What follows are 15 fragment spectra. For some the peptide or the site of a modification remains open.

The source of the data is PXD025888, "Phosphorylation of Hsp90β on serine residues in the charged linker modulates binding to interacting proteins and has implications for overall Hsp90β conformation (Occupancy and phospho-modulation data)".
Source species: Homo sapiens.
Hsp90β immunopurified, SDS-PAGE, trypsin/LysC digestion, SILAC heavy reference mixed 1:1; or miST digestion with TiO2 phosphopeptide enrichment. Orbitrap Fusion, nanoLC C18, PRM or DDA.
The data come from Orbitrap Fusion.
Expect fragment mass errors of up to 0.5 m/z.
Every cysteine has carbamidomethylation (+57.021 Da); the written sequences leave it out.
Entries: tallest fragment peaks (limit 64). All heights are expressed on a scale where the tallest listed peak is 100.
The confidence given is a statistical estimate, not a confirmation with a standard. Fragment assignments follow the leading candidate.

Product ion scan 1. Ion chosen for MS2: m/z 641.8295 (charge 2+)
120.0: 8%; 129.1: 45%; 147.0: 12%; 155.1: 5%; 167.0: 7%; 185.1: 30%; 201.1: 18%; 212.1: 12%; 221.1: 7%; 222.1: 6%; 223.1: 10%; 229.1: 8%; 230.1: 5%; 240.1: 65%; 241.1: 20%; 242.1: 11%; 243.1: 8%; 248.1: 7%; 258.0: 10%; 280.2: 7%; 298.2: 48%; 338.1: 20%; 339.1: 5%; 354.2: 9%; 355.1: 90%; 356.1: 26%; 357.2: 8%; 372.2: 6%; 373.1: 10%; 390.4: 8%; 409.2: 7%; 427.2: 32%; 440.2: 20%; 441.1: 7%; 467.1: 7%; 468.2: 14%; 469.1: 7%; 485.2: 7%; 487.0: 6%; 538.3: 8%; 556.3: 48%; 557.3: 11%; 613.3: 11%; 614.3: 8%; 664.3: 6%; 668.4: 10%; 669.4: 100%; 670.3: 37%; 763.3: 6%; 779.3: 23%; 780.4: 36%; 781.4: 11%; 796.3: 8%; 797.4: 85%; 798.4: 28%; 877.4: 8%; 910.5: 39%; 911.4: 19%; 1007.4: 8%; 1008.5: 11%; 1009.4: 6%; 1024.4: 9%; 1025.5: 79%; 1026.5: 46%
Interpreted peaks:
  185.1 y1
  298.2 y2
  427.2 y3
  556.3 y4
  669.4 y5
  797.4 y6
  910.5 y7
  1025.5 y8
  258.0 b2
  373.1 b3
  614.3 b5
  167.0 y1-18
  280.2 y2-18
  409.2 y3-18
  538.3 y4-18
  779.3 y6-18
  780.4 y6-17
  1008.5 y8-17
  240.1 b2-18
  355.1 b3-18
  468.2 b4-18
  557.3 y4 M+1
  670.3 y5 M+1
  781.4 y6-17 M+1
  798.4 y6 M+1
  911.4 y7 M+1
  1009.4 y8-17 M+1
  1026.5 y8 M+1
Likeliest peptide: EQDLQLEELR(+10) - 0.99

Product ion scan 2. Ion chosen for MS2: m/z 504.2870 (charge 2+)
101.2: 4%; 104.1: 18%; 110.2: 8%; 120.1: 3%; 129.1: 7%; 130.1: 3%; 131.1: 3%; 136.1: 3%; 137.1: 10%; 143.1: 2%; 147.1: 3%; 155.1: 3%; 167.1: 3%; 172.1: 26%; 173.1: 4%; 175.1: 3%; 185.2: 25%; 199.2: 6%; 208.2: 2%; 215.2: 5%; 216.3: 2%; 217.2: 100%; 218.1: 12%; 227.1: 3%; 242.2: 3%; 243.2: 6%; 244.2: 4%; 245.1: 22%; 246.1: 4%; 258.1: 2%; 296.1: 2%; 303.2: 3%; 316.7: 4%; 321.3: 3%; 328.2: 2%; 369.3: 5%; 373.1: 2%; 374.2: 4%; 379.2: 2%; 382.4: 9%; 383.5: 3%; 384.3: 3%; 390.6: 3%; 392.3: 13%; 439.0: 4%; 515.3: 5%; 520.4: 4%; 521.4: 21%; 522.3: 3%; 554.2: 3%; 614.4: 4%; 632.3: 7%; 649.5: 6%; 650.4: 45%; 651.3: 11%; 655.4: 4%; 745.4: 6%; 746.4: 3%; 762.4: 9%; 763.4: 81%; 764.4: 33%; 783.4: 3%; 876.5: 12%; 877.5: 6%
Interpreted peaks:
  185.2 y1
  321.3 y2
  392.3 y3
  521.4 y4
  650.4 y5
  763.4 y6
  382.4 y6(2+)
  876.5 y7
  245.1 b2
  167.1 y1-18
  303.2 y2-18
  632.3 y5-18
  745.4 y6-18
  227.1 b2-18
  217.2 a2
  522.3 y4 M+1
  651.3 y5 M+1
  764.4 y6 M+1
  877.5 y7 M+1
Likeliest peptide: MIIEEAK(+8)R(+10) - 0.95

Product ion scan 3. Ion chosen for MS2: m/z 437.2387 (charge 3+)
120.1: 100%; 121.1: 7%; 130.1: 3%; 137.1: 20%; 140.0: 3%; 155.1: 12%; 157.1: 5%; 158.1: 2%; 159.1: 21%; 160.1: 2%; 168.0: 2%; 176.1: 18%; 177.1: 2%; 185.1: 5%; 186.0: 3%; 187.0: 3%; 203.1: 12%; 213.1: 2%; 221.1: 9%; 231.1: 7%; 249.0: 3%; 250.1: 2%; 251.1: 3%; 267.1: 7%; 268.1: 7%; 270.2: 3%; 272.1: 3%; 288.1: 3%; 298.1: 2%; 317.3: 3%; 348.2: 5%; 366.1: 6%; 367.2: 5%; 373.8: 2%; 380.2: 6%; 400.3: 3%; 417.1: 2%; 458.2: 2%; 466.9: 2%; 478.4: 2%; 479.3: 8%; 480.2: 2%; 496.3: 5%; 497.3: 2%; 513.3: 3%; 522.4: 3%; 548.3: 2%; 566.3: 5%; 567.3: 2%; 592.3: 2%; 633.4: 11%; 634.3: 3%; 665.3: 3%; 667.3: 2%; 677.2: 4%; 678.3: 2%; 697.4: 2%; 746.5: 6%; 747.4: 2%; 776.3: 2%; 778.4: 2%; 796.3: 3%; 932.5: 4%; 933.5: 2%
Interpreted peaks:
  155.1 y1
  496.3 y4
  633.4 y5
  317.3 y5(2+)
  746.5 y6
  373.8 y6(2+)
  932.5 y7
  466.9 y7(2+)
  677.2 b5
  137.1 y1-18
  251.1 y2-17
  479.3 y4-17
  231.1 b2-18
  796.3 b6-18
  221.1 a2
  120.1 immonium F
  159.1 immonium W
  480.2 y4-17 M+1
  497.3 y4 M+1
  634.3 y5 M+1
  678.3 b5 M+1
  747.4 y6 M+1
  933.5 y7 M+1
Likeliest peptide: FTEWLHEVLK(+8) - 0.99

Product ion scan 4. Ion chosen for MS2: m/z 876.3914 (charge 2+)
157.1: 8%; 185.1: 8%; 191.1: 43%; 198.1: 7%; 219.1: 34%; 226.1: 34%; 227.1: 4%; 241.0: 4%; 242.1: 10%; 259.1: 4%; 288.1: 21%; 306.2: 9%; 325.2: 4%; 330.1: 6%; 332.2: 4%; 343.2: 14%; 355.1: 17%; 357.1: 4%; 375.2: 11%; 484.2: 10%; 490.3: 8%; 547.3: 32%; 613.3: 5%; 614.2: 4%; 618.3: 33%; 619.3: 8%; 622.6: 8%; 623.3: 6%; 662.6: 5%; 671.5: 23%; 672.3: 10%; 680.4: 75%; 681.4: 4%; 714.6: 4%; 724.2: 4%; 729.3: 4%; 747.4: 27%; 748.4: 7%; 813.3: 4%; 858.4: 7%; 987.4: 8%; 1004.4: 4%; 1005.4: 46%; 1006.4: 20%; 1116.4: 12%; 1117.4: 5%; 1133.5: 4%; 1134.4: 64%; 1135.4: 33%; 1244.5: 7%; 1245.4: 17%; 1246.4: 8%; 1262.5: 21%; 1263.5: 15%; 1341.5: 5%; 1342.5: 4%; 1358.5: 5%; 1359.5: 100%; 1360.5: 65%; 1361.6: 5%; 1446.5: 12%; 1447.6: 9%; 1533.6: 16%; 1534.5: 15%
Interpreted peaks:
  185.1 y1
  242.1 y2
  343.2 y3
  547.3 y5
  618.3 y6
  1005.4 y9
  1359.5 y12
  680.4 y12(2+)
  1446.5 y13
  1533.6 y14
  219.1 b2
  306.2 b3
  325.2 y3-18
  1341.5 y12-18
  671.5 y12-18(2+)
  288.1 b3-18
  375.2 b4-18
  191.1 a2
  747.4 y7 or b7
  987.4 b9-18 or y9-18
  1116.4 b10-18 or y10-18
  1134.4 y10 or b10
  1245.4 b12-17 or y11-17
  1262.5 y11 or b12
  619.3 y6 M+1
  1006.4 y9 M+1
  1360.5 y12 M+1
  1447.6 y13 M+1
  1534.5 y14 M+1
Likeliest peptide: AFSSPQEEEEAGFTGR(+10) - 0.99

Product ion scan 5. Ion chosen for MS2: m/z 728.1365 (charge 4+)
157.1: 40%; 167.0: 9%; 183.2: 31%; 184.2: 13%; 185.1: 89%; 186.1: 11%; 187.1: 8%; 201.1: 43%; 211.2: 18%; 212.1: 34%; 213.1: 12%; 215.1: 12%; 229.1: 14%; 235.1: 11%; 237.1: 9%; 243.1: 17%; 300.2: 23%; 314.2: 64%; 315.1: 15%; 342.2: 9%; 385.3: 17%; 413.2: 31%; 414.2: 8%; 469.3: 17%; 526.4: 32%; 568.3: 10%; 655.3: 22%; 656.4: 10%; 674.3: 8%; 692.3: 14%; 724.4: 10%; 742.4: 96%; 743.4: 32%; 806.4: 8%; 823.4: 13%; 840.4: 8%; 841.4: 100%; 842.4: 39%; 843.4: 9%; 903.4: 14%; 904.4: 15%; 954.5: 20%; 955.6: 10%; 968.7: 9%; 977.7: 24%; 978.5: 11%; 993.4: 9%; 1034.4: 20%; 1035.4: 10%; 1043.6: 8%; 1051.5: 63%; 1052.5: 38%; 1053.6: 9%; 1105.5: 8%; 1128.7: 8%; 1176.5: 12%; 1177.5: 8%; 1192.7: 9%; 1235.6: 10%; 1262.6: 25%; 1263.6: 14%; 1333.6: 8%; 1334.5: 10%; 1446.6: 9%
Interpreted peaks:
  469.3 y3
  235.1 y3(2+)
  568.3 y4
  742.4 y6
  841.4 y7
  954.5 y8
  1051.5 y9
  1262.6 y11
  977.7 y17(2+)
  1192.7 y21(2+)
  314.2 b3
  413.2 b4
  724.4 y6-18
  823.4 y7-18
  968.7 y17-18(2+)
  157.1 a2
  385.3 a4
  167.0 b2-18 or y1-18
  185.1 y1 or b2
  526.4 b5 or y9(2+)
  655.3 y5 or b6
  414.2 b4 M+1
  743.4 y6 M+1
  842.4 y7 M+1
  955.6 y8 M+1
  1052.5 y9 M+1
  1263.6 y11 M+1
Likeliest peptide: LAEVLEAVMPHLDQTPNPLVSSVFHR(+10) - 0.99

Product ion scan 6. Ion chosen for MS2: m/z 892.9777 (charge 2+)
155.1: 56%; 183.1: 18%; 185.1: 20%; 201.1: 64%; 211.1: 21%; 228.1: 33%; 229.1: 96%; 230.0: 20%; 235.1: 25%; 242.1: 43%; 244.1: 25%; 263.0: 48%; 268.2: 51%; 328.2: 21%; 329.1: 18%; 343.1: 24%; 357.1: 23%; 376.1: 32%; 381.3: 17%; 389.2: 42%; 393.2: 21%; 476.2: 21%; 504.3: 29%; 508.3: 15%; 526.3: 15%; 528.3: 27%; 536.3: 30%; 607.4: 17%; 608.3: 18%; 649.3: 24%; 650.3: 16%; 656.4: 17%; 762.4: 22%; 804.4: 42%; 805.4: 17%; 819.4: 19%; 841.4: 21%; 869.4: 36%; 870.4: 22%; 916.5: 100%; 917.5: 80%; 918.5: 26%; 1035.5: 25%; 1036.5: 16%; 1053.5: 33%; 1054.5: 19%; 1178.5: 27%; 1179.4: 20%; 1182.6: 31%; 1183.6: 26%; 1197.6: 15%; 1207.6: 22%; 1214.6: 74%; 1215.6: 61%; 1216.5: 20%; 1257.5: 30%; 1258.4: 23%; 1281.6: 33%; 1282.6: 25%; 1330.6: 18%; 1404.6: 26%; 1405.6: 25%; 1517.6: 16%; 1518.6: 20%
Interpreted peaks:
  155.1 y1
  268.2 y2
  381.3 y3
  528.3 y4
  656.4 y5
  819.4 y6
  916.5 y7
  1053.5 y8
  1182.6 y9
  1281.6 y10
  762.4 y12(2+)
  263.0 b2
  376.1 b3
  504.3 b4
  869.4 b7
  1257.5 b10
  1404.6 b11
  1517.6 b12
  1035.5 y8-18
  235.1 a2
  476.2 a4
  841.4 a7
  870.4 b7 M+1
  1054.5 y8 M+1
  1183.6 y9 M+1
  1258.4 b10 M+1
  1282.6 y10 M+1
  1405.6 b11 M+1
Likeliest peptide: FDLQVEHPYQFLLK(+8) - 0.99

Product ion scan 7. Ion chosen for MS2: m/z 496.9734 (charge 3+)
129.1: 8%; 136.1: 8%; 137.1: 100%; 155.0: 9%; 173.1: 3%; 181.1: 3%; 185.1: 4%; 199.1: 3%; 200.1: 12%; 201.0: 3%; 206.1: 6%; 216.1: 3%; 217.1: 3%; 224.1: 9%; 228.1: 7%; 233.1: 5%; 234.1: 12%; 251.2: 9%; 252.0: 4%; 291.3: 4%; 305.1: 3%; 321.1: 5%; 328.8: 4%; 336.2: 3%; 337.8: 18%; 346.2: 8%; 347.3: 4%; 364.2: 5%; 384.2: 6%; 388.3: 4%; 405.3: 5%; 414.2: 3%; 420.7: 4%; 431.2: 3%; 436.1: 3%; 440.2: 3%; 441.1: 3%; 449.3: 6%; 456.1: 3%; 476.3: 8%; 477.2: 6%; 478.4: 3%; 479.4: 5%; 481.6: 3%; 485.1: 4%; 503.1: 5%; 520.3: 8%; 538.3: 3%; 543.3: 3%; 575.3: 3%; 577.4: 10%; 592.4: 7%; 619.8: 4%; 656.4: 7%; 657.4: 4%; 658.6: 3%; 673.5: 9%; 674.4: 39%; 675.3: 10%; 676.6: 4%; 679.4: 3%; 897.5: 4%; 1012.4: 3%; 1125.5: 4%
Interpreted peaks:
  155.0 y1
  291.3 y2
  405.3 y3
  476.3 y4
  577.4 y5
  674.4 y6
  337.8 y6(2+)
  897.5 y8
  251.2 b2
  364.2 b3
  592.4 b5
  679.4 b6
  137.1 y1-18
  388.3 y3-17
  656.4 y6-18
  233.1 b2-18
  234.1 b2-17
  346.2 b3-18
  575.3 b5-17
  336.2 a3
  675.3 y6 M+1
Likeliest peptide: K(+8)NILDSK(+8)PTANK(+8)K(+8) - 0.99

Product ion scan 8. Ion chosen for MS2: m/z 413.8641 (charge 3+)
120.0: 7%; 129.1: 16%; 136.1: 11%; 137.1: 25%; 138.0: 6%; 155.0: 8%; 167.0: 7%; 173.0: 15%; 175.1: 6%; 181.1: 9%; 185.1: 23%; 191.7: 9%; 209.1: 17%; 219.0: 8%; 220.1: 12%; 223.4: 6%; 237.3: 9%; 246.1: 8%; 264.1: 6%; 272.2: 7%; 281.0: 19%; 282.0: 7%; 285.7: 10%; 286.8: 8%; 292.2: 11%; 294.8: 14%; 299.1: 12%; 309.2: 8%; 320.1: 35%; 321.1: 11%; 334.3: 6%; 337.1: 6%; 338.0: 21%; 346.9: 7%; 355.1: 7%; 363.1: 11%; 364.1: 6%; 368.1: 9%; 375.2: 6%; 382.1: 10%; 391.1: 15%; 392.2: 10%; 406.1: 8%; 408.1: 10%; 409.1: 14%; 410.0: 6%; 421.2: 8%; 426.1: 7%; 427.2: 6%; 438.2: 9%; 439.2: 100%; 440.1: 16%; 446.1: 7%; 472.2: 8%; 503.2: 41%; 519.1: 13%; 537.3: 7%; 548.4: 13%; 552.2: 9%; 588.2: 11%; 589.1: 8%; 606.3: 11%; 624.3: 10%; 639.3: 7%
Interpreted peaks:
  185.1 y1
  299.1 y2
  446.1 y3
  503.2 y4
  309.2 y5(2+)
  338.0 b3
  409.1 b4
  537.3 b5
  624.3 b6
  320.1 b3-18
  606.3 b6-18
  173.0 a2
Likeliest peptide: EAHAQSIGM(ox)NR(+10) - 0.99

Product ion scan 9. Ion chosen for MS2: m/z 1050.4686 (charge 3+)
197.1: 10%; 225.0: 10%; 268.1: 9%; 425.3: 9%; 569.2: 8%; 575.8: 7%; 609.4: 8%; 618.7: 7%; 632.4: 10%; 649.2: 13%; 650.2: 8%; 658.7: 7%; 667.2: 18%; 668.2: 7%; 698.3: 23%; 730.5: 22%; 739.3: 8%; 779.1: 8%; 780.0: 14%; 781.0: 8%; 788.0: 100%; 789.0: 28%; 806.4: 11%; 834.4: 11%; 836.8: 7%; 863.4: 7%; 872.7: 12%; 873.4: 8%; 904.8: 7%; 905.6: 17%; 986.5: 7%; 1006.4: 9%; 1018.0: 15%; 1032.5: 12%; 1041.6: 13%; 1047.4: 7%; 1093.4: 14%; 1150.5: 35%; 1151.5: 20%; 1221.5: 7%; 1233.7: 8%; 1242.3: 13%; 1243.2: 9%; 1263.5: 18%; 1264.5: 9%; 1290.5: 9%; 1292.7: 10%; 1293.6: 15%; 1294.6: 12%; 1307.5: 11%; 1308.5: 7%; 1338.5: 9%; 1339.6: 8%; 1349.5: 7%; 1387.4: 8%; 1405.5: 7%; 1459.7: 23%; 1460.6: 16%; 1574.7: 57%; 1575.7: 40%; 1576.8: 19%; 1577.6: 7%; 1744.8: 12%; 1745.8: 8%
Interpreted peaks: -
Likeliest peptide: none found

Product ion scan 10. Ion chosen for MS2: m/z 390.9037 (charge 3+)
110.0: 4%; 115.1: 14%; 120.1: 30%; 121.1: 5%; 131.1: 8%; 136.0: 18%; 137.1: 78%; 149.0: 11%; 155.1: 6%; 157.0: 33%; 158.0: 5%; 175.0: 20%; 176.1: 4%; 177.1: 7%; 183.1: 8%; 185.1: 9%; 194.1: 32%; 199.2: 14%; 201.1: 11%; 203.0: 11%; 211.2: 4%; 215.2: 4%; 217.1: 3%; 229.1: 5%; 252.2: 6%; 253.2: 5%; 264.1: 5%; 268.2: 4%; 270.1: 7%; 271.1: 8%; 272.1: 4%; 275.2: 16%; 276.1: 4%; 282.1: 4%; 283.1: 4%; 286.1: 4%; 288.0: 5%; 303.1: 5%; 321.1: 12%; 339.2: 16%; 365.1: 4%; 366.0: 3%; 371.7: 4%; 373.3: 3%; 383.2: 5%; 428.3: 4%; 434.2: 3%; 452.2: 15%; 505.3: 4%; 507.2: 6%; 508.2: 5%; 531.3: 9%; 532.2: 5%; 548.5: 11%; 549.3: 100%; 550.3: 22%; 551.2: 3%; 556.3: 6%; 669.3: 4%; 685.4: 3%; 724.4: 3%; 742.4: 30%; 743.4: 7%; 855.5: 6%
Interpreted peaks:
  185.1 y1
  282.1 y2
  339.2 y3
  452.2 y4
  549.3 y5
  275.2 y5(2+)
  685.4 y6
  742.4 y7
  371.7 y7(2+)
  855.5 y8
  428.3 y8(2+)
  203.0 b2
  264.1 y2-18
  321.1 y3-18
  434.2 y4-18
  175.0 a2
  550.3 y5 M+1
  743.4 y7 M+1
Likeliest peptide: SDLLGK(+8)PLGPR(+10) - 0.99

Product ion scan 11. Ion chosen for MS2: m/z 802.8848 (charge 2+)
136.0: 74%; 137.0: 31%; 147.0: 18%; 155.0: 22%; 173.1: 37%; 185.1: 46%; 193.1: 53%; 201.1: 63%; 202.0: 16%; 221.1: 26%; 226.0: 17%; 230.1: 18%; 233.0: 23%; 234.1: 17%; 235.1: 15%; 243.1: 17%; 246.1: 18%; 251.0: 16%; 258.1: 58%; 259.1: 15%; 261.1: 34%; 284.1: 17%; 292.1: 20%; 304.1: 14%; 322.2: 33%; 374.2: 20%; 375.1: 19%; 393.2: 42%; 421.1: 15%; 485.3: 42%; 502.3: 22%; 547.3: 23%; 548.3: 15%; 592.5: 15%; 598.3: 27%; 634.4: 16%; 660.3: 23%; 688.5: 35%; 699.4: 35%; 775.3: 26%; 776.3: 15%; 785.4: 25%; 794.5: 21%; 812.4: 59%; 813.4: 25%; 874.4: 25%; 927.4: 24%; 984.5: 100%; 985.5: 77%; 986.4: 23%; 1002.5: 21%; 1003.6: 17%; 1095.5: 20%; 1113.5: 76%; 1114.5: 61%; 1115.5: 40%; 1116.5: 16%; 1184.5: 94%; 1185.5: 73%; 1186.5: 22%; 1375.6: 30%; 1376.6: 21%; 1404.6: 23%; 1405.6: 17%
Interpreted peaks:
  185.1 y1
  322.2 y2
  485.3 y3
  598.3 y4
  699.4 y5
  812.4 y6
  927.4 y7
  984.5 y8
  1113.5 y9
  1184.5 y10
  1404.6 y12
  201.1 b2
  258.1 b3
  421.1 b4
  304.1 y2-18
  1095.5 y9-18
  660.3 b7-18
  775.3 b8-18
  173.1 a2
  230.1 a3
  393.2 a4
  136.0 immonium Y
  776.3 b8-18 M+1
  813.4 y6 M+1
  985.5 y8 M+1
  1114.5 y9 M+1
  1185.5 y10 M+1
  1405.6 y12 M+1
Likeliest peptide: AEGYAEGDLTLYHR(+10) - 0.99

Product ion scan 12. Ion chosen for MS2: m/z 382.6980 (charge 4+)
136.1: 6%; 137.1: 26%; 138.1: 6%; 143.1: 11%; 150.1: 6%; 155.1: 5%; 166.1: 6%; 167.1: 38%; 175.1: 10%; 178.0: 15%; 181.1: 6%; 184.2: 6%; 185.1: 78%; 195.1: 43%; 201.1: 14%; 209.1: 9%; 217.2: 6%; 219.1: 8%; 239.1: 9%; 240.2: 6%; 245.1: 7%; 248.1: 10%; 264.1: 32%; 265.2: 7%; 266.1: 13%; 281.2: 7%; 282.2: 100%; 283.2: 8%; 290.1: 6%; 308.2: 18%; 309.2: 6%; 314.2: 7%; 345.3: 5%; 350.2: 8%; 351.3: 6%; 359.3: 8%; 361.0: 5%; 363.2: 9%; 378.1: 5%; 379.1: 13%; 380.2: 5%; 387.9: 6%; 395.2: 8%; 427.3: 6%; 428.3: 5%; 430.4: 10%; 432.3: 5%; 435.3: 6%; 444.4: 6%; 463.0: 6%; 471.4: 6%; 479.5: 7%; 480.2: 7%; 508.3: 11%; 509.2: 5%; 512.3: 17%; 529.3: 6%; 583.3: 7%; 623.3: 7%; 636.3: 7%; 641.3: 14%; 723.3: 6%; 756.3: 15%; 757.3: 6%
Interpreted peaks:
  185.1 y1
  282.2 y2
  512.3 y4
  641.3 y5
  756.3 y6
  308.2 b3
  508.3 b5
  636.3 b6
  444.4 b8(2+)
  167.1 y1-18
  264.1 y2-18
  363.2 y3-18
  623.3 y5-18
  290.1 b3-18
  143.1 a2
  379.1 y6(2+) or b4
  757.3 y6 M+1
Likeliest peptide: LGHAEQK(+8)DEMVPR(+10) - 0.99

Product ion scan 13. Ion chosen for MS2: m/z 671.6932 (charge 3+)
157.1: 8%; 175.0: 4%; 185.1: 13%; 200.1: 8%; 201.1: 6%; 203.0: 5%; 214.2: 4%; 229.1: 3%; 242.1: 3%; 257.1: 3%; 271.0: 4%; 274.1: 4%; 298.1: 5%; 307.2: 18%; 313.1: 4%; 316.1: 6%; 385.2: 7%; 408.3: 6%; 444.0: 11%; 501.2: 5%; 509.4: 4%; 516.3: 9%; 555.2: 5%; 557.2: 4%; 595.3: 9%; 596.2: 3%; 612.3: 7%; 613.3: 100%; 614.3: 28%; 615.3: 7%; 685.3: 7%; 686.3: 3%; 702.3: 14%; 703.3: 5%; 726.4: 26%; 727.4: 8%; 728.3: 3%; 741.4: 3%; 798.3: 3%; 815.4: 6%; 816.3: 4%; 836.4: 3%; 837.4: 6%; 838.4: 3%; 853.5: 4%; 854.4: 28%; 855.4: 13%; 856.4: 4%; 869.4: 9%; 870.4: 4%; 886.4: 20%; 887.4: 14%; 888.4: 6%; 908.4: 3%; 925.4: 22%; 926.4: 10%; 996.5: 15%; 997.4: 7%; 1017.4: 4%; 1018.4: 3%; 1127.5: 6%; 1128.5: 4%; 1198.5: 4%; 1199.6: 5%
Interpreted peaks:
  298.1 y2
  385.2 y3
  516.3 y4
  613.3 y5
  307.2 y5(2+)
  726.4 y6
  854.4 y7
  925.4 y8
  996.5 y9
  1127.5 y10
  1198.5 y11
  313.1 b3
  555.2 b5
  702.3 b6
  815.4 b7
  886.4 b8
  1017.4 b9
  595.3 y5-18
  836.4 y7-18
  837.4 y7-17
  908.4 y8-17
  685.3 b6-17
  798.3 b7-17
  869.4 b8-17
  157.1 a2
  185.1 y1 or b2
  614.3 y5 M+1
  686.3 b6-17 M+1
  703.3 b6 M+1
  727.4 y6 M+1
  816.3 b7 M+1
  838.4 y7-17 M+1
  855.4 y7 M+1
  870.4 b8-17 M+1
  887.4 b8 M+1
  926.4 y8 M+1
  997.4 y9 M+1
  1018.4 b9 M+1
  1128.5 y10 M+1
Likeliest peptide: ALQQNFLAMAAQLPMSIR(+10) - 0.99

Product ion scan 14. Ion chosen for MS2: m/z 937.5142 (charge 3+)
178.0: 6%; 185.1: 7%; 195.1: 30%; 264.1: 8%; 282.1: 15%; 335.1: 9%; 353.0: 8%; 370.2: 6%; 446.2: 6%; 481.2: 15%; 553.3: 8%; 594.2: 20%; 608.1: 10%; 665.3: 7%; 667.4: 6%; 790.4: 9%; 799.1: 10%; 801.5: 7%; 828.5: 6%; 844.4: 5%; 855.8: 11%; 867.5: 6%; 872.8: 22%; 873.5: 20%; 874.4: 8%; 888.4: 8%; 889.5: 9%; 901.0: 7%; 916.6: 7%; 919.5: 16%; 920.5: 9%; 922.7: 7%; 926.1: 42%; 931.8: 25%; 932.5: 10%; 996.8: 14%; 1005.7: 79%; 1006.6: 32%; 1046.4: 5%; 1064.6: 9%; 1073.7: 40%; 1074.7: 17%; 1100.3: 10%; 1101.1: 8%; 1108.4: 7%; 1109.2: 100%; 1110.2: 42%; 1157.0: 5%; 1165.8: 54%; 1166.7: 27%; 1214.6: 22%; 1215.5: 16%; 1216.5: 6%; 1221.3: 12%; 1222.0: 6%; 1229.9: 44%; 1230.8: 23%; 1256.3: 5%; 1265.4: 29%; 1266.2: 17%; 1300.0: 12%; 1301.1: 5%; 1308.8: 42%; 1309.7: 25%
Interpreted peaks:
  185.1 y1
  553.3 y5
  888.4 y8
  1046.4 y10
  1214.6 y12
  608.1 y12(2+)
  1005.7 y19(2+)
  1073.7 y20(2+)
  1109.2 y21(2+)
  1165.8 y22(2+)
  1229.9 y23(2+)
  1265.4 y24(2+)
  1308.8 y25(2+)
  872.8 y25(3+)
  195.1 b2
  282.1 b3
  353.0 b4
  481.2 b5
  594.2 b6
  665.3 b7
  801.5 b8
  799.1 b15(2+)
  667.4 y13-18(2+)
  1064.6 y20-18(2+)
  1100.3 y21-18(2+)
  1256.3 y24-18(2+)
  264.1 b3-18
  335.1 b4-18
  790.4 b15-17(2+) or b15-18(2+)
  931.8 prec-18(3+)
  1215.5 y12 M+1
Likeliest peptide: GHSAQIAK(+8)PIR(+10)PGQHPAASPTHPSAIR(+10) - 0.99

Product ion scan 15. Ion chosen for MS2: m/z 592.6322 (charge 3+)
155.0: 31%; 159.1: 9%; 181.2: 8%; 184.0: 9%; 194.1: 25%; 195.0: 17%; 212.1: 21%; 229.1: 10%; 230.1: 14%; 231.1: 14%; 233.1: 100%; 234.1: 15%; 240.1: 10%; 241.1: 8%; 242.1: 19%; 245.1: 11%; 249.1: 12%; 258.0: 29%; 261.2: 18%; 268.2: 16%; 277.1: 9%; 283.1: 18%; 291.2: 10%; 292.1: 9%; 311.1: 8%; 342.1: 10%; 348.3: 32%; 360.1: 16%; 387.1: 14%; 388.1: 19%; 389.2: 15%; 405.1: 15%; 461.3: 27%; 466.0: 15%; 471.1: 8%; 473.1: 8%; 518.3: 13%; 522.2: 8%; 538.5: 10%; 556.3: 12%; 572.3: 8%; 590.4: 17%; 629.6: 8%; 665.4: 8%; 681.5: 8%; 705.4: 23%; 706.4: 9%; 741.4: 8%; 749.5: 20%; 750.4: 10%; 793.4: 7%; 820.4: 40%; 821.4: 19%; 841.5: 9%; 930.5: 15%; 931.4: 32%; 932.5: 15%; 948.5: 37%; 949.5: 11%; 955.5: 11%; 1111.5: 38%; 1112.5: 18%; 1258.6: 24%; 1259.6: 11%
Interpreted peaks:
  155.0 y1
  291.2 y2
  348.3 y3
  461.3 y4
  590.4 y5
  705.4 y6
  820.4 y7
  948.5 y8
  1111.5 y9
  556.3 y9(2+)
  1258.6 y10
  629.6 y10(2+)
  261.2 b2
  518.3 b4
  665.4 b5
  572.3 y5-18
  930.5 y8-18
  931.4 y8-17
  749.5 y12-18(2+)
  233.1 a2
  706.4 y6 M+1
  821.4 y7 M+1
  932.5 y8-17 M+1
  949.5 y8 M+1
  1112.5 y9 M+1
  1259.6 y10 M+1
Likeliest peptide: FLQEFYQDDELGK(+8)K(+8) - 0.99